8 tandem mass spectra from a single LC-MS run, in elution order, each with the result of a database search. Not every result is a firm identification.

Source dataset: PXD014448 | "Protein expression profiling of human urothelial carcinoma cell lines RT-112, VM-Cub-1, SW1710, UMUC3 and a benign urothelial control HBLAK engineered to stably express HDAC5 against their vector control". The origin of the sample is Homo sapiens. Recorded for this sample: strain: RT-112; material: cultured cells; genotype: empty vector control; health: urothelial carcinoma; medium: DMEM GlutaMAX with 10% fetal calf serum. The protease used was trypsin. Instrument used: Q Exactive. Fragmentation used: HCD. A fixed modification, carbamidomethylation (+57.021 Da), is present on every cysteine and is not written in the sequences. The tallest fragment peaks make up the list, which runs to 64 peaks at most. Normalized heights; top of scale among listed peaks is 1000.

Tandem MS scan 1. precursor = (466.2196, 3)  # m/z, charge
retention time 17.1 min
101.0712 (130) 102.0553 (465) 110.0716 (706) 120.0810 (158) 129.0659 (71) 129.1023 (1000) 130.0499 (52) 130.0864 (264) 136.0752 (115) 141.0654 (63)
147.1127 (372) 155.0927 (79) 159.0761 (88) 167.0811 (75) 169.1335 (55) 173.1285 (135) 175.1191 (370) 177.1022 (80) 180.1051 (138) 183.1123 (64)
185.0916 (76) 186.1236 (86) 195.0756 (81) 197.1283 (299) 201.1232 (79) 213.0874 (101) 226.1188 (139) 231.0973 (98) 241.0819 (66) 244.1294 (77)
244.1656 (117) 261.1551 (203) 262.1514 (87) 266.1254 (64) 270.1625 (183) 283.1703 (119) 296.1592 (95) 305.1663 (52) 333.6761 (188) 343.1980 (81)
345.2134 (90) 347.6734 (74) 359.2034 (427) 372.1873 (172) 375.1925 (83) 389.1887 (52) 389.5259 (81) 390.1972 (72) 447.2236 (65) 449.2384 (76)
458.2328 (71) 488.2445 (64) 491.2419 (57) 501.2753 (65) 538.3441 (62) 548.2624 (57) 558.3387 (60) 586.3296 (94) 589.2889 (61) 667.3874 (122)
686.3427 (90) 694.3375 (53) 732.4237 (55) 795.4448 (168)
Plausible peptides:
* TETMNVVMETNK (very likely)
Peak annotations: 147.11 = y1, 261.16 = y2, 491.24 = y4, 389.53 = y10^3+, 231.10 = b2, 129.10 = y1-H2O, 130.09 = y1-NH3, 244.13 = y2-NH3, 213.09 = b2-H2O, 102.06 = immonium E

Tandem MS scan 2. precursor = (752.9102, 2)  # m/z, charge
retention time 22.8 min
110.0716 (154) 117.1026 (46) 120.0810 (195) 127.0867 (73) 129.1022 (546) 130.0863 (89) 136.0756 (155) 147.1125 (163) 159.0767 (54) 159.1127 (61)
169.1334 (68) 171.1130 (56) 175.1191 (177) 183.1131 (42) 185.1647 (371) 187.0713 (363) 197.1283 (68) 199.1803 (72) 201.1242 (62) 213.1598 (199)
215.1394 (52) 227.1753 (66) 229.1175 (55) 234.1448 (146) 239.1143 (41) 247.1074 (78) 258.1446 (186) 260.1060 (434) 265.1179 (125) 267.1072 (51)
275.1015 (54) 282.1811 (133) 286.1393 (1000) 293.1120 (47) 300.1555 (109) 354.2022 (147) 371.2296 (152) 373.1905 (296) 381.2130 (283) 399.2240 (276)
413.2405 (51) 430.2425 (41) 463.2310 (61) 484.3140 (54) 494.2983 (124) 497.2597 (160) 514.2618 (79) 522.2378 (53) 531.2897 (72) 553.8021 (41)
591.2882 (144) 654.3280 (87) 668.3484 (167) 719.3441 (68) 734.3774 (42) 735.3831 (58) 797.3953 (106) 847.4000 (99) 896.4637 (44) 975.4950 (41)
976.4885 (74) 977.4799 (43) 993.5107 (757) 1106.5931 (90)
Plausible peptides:
* GEVLLPVEHQQQK (near certain)
Peak annotations: 147.11 = y1, 531.29 = y4, 668.35 = y5, 797.40 = y6, 896.46 = y7, 993.51 = y8, 497.26 = y8^2+, 1106.59 = y9, 553.80 = y9^2+, 187.07 = b2, 286.14 = b3, 399.22 = b4, 129.10 = y1-H2O, 130.09 = y1-NH3, 514.26 = y4-NH3, 975.50 = y8-H2O, 976.49 = y8-NH3, 381.21 = b4-H2O, 494.30 = b5-H2O, 159.08 = a2, 258.14 = a3, 371.23 = a4, 169.13 = PV-CO internal, 185.16 = VL-CO internal, 197.13 = PV internal, 199.18 = LL-CO internal, 201.12 = EV-CO internal, 213.16 = VL internal, 227.18 = LL internal, 229.12 = EV internal, 239.11 = EH-CO internal, 267.11 = EH internal, 463.23 = PVEH internal, 591.29 = PVEHQ internal, 719.34 = PVEHQQ internal, 110.07 = immonium H

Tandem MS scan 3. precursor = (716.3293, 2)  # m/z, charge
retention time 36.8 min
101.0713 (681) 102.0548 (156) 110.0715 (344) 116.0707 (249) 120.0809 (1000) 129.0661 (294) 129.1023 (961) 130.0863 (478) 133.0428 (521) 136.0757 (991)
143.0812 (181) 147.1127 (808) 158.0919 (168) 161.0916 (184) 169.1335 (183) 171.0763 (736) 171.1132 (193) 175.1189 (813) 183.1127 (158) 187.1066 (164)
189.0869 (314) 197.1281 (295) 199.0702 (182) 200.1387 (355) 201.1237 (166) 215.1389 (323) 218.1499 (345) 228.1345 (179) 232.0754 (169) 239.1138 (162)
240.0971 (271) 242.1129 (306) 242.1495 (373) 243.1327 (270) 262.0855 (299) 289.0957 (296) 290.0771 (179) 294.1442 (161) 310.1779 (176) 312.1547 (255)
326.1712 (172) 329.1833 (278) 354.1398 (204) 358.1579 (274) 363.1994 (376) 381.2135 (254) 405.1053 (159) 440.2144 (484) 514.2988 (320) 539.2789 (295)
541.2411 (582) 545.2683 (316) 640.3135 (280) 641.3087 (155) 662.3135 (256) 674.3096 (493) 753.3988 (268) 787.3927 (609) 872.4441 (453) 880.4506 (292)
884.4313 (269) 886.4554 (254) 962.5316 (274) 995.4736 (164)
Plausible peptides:
* STACQMLVCYAK (near certain)
Peak annotations: 147.11 = y1, 218.15 = y2, 381.21 = y3, 541.24 = y4, 640.31 = y5, 753.40 = y6, 884.43 = y7, 189.09 = b2, 129.10 = y1-H2O, 130.09 = y1-NH3, 200.14 = y2-H2O, 201.12 = y2-NH3, 363.20 = y3-H2O, 995.47 = y8-NH3, 171.08 = b2-H2O, 242.11 = b3-H2O, 161.09 = a2, 101.07 = immonium Q, 133.04 = immonium C(cam), 136.08 = immonium Y

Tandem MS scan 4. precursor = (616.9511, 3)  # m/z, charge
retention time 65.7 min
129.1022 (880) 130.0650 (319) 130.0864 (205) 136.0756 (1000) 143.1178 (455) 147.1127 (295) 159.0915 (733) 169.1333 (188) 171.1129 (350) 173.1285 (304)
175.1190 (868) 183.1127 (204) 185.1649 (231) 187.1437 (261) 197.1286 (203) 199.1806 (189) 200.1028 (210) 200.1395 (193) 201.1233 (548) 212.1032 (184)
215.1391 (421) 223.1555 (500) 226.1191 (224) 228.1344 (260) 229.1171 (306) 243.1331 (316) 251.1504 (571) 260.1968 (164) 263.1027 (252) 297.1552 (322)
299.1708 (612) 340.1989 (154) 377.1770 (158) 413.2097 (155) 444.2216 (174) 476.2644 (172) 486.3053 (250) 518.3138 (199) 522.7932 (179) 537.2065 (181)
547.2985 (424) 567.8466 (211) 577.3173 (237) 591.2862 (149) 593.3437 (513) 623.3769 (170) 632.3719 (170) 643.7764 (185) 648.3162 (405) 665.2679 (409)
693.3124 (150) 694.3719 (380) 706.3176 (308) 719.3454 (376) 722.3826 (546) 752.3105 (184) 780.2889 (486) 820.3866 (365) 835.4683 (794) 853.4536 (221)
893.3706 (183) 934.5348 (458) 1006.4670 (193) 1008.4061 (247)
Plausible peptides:
* HIPGAAFFDIDQCSDR (near certain)
Peak annotations: 175.12 = y1, 377.18 = y3, 537.21 = y4, 665.27 = y5, 780.29 = y6, 893.37 = y7, 1008.41 = y8, 251.15 = b2, 476.26 = b5, 547.30 = b6, 694.37 = b7, 648.32 = b12-NH3^2+, 223.16 = a2, 200.10 = GAA internal, 226.12 = PGA internal, 297.16 = PGAA internal, 444.22 = PGAAF internal

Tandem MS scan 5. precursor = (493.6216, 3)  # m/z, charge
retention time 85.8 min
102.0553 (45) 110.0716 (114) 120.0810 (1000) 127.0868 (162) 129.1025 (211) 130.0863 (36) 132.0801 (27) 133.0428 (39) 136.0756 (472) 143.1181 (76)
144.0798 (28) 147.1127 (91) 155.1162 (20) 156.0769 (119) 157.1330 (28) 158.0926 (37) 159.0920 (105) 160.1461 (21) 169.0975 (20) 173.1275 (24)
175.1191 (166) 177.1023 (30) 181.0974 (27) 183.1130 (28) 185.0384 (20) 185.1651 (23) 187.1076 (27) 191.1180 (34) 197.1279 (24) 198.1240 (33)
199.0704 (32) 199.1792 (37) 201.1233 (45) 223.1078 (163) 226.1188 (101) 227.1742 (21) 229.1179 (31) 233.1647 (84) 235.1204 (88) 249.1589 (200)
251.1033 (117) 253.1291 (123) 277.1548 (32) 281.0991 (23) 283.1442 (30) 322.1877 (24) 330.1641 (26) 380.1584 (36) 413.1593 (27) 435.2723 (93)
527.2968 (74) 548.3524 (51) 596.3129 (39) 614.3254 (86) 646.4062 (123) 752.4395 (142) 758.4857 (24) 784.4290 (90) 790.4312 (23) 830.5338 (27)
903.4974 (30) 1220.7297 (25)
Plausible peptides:
* RAAVESLGFILFR (near certain)
Peak annotations: 175.12 = y1, 322.19 = y2, 435.27 = y3, 548.35 = y4, 752.44 = y6, 527.30 = b5, 614.33 = b6, 784.43 = b8, 158.09 = y1-NH3, 191.12 = b4-NH3^2+, 596.31 = b6-H2O, 330.16 = ESL internal, 102.06 = immonium E, 120.08 = immonium F

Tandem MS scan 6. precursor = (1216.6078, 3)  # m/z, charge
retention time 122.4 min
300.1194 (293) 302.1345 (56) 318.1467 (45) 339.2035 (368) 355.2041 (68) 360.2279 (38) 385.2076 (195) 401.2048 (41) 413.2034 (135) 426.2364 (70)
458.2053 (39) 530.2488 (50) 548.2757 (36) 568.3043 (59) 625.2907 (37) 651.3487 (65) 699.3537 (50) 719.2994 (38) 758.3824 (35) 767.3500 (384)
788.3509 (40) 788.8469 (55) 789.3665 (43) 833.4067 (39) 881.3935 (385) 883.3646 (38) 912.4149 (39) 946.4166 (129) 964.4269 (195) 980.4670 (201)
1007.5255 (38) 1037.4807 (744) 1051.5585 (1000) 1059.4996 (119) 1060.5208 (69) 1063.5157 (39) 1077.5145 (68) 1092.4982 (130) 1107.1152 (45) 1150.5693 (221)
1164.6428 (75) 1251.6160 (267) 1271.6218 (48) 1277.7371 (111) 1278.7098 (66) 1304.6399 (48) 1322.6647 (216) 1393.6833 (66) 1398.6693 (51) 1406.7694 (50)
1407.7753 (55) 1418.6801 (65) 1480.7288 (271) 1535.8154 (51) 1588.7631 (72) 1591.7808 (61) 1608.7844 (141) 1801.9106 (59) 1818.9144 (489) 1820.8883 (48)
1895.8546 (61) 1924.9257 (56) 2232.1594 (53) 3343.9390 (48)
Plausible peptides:
* TEAVFSEEALIQVPSDIPLQSAATLGVNPCTAYR (very likely)
Peak annotations: 767.35 = y6, 881.39 = y7, 980.47 = y8, 1037.48 = y9, 1150.57 = y10, 1251.62 = y11, 1322.66 = y12, 1393.68 = y13, 1480.73 = y14, 1608.78 = y15, 1818.91 = y17, 302.13 = b3, 401.20 = b4, 548.28 = b5, 964.43 = b9, 1077.51 = b10, 1304.64 = y12-H2O, 1591.78 = y15-NH3, 1801.91 = y17-NH3, 946.42 = b9-H2O, 1059.50 = b10-H2O, 300.12 = PSD internal, 339.20 = PLQ internal, 413.20 = PSDI internal, 426.24 = PLQS internal

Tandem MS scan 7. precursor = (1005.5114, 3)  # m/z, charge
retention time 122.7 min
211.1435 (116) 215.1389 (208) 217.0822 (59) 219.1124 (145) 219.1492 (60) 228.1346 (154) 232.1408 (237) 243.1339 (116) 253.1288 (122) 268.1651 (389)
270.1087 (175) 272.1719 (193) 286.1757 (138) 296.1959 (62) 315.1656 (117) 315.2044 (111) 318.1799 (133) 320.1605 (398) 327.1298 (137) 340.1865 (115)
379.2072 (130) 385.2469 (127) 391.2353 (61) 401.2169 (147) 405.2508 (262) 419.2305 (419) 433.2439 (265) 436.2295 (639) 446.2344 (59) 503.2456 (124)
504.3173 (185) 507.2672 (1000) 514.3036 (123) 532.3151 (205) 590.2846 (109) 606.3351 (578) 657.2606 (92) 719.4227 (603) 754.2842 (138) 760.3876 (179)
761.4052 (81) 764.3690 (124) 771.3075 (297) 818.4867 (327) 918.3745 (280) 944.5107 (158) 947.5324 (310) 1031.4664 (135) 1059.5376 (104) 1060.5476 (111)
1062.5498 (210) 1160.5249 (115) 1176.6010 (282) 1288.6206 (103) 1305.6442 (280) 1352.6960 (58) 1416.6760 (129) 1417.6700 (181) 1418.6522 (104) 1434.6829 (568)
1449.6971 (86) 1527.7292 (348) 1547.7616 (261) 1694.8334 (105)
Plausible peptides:
* ASEISGFLGQGSSGEAALDVLTHVLEGAGNK (toss-up)
Peak annotations: 318.18 = y3, 446.23 = y5, 1352.70 = y13, 1434.68 = b30^2+, 270.11 = b3-H2O

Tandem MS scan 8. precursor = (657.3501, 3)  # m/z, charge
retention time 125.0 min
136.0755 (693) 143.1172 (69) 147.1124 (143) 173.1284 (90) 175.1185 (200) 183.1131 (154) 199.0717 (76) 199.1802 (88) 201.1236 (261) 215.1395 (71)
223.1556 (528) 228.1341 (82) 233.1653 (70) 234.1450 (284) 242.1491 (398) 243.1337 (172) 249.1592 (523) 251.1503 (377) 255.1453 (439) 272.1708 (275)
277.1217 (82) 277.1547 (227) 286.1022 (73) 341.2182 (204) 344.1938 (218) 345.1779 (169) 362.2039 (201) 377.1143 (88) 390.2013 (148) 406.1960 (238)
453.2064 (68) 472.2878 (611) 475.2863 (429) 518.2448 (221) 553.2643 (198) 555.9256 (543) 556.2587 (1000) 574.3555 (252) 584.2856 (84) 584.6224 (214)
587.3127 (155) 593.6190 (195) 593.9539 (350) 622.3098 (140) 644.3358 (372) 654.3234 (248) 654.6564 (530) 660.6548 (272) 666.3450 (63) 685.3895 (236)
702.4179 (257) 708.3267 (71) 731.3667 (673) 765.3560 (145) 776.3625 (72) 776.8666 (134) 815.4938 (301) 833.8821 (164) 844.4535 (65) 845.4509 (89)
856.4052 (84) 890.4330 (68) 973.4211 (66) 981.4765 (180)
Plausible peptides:
* YLEFISECIIQVLQSK (near certain)
Peak annotations: 147.11 = y1, 234.15 = y2, 362.20 = y3, 475.29 = y4, 574.36 = y5, 702.42 = y6, 815.49 = y7, 277.15 = b2, 406.20 = b3, 553.26 = b4, 666.35 = b5, 344.19 = y3-H2O, 345.18 = y3-NH3, 685.39 = y6-NH3, 644.34 = y11-NH3^2+, 249.16 = a2, 341.22 = IQV internal, 377.11 = SEC internal, 390.20 = LEF internal, 136.08 = immonium Y